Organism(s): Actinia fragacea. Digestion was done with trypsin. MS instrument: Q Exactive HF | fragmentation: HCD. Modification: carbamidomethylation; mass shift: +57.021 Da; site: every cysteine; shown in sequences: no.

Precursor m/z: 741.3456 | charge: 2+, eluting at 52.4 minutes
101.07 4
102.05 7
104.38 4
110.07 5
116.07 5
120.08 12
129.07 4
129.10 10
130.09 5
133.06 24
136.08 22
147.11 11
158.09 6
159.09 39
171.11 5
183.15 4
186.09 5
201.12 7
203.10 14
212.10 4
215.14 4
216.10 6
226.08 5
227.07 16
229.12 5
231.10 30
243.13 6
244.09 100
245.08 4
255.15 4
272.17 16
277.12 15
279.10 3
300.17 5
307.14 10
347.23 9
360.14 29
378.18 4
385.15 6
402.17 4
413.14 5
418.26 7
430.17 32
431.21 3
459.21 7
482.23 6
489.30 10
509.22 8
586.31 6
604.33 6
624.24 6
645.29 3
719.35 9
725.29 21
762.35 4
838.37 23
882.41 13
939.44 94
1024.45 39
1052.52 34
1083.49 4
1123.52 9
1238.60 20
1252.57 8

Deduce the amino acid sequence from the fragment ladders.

Precursor: m/z 741.3456; charge: 2+; neutral mass: 1480.677 Da.

y ladder from the C-terminus, baseline water + proton = 19.018:
y1 147.11: +128.09 = K
y3 347.23: +200.12 = tentatively L/I + S, or T + V, order unknown
y4 418.26: +71.03 = A
y5 489.30: +71.04 = A
y6 604.33: +115.03 = D
y7 719.35: +115.02 = D
y8 882.41: +163.06 = Y
y9 939.44: +57.03 = G
y10 1052.52: +113.08 = L/I
y11 1238.60: +186.08 = W
Whole peptide (MH+) minus the last y ion: 243.08 = tentatively D + Q, or E + N, or G + W, order unknown

b series (read from the N-terminus; start 1.007, a proton):
b2 244.09: +243.08 = tentatively D + Q, or E + N, or G + W, order unknown
b3 430.17: +186.08 = W

Combined: [gap 243.08]WLGYDDAA[gap 200.12]K. These steps give only the mass of each gap. I and L are not distinguished.

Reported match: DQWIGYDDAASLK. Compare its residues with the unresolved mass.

243.08 = DQ (calculated 243.086)
200.12 = SL (calculated 200.116)
Its calculated mass is 1480.683 Da, and the precursor gives 1480.677.

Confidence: high, 99%
Fragment assignments: 101.07 is immonium Q, 129.10 is y1-H2O, 130.09 is y1-NH3, 136.08 is immonium Y, 147.11 is y1, 159.09 is immonium W, 171.11 is internal IG, 201.12 is internal SL, 216.10 is a2, 226.08 is b2-H2O, 227.07 is b2-NH3, 244.09 is b2, 272.17 is internal WI-CO, 279.10 is internal YD, 300.17 is internal WI, 347.23 is y3, 402.17 is a3, 413.14 is b3-NH3, 418.26 is y4, 430.17 is b3, 489.30 is y5, 586.31 is y6-H2O, 604.33 is y6, 719.35 is y7, 882.41 is y8, 939.44 is y9, 1052.52 is y10, 1238.60 is y11